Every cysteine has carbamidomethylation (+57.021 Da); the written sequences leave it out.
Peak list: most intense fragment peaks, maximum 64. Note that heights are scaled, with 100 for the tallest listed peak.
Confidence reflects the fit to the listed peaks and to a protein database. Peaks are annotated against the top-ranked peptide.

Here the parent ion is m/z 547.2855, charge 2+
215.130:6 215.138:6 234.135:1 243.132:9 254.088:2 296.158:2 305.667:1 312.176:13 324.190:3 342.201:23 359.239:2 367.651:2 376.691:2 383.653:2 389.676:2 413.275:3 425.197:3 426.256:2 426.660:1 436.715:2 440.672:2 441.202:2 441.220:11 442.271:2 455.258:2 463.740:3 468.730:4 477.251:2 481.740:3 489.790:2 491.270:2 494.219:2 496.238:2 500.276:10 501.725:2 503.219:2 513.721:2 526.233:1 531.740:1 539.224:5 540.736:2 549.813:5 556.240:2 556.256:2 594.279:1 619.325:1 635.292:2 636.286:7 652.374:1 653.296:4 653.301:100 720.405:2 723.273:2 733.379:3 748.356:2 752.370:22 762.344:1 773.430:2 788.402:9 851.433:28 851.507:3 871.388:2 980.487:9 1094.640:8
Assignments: 215.138 a2, 243.132 b2, 312.176 y2, 324.190 b3-H2O, 342.201 b3, 376.691 y6^2+, 441.220 y3, 481.740 y8-H2O^2+, 539.224 y4-NH3, 556.240 y4, 635.292 y5-H2O, 636.286 y5-NH3, 653.301 y5, 752.370 y6, 851.433 y7, 980.487 y8
Likeliest peptide: LEVVPDEHR
P(correct): 99%
Other possibilities: none in contention
Chemical formula: C47H76N14O16
Theoretical neutral mass: 1092.5564 Da
Share of listed intensity explained: 66%
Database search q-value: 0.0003
Peptide ends: one end was not made by the enzyme
Residues whose order the peaks leave open: H8-R9

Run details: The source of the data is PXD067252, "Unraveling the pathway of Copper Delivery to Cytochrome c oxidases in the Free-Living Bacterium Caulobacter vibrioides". The material is from Caulobacter vibrioides NA1000. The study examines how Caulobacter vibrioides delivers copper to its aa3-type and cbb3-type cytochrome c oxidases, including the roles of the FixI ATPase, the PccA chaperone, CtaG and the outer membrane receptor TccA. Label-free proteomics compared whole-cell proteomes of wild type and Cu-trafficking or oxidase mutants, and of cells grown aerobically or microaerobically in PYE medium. Sample conditions: strain: NA1000; material: whole cells. Digestion enzyme: trypsin. The mass spectrometer was timsTOF Pro.